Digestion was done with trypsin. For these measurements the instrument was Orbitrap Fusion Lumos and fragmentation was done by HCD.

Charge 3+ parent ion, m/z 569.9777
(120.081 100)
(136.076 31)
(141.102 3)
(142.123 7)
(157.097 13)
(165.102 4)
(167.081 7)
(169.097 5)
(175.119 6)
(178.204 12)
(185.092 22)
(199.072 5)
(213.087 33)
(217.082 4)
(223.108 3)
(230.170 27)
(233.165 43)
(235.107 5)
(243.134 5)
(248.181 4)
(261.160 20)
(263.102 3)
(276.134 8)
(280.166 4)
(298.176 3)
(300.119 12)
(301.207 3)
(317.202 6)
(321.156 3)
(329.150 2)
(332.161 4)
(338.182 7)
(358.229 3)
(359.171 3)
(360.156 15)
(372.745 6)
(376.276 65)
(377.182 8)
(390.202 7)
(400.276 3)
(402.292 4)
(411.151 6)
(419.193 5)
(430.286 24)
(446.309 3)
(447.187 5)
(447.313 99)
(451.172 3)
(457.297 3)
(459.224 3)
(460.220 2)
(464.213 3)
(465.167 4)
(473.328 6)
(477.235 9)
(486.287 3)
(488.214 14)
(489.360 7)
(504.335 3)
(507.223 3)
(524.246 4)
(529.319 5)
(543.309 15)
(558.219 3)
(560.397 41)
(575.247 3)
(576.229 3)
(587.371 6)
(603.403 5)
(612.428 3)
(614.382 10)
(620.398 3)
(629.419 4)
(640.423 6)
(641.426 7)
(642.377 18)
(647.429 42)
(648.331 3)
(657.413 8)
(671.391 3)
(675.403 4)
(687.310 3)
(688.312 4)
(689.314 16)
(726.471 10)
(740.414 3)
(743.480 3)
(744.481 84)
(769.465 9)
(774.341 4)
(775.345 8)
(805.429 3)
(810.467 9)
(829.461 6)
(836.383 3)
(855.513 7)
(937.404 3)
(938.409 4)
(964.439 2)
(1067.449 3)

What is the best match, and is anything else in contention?
FLESPDFQPSIAK(tmt)
Reliability: 99%

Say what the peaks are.
y1 +K(tmt) 376.276
y2 +A 447.313
y3 +I 560.397
y4 +S 647.429
y5 +P 744.481
y5++ 372.745
b2 +FL 261.160
b3 +E 390.202
b4 +S 477.235
b6 +PD 689.314
b7 +F 836.383
b8 +Q 964.439
y2-NH3 430.286
y4-H2O 629.419
y5-H2O 726.471
y6-NH3 855.513
b4-H2O 459.224
a2 233.165
int SP-CO 157.097
int SP-H2O 167.081
int SP 185.092
int ES-H2O 199.072
int PD 213.087
int ES 217.082
int DF-CO 235.107
int LE 243.134
int DF 263.102
int FQ 276.134
int PSI-H2O 280.166
int PSI 298.176
int SPD 300.119
int PDF 360.156
int SPDF 447.187
int FQPS 460.220
int PDFQ 488.214
F immonium 120.081
intact tag 230.170

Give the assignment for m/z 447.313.
m/z 447.313 represents y2, namely the last 2 residues (AK), charge 1+.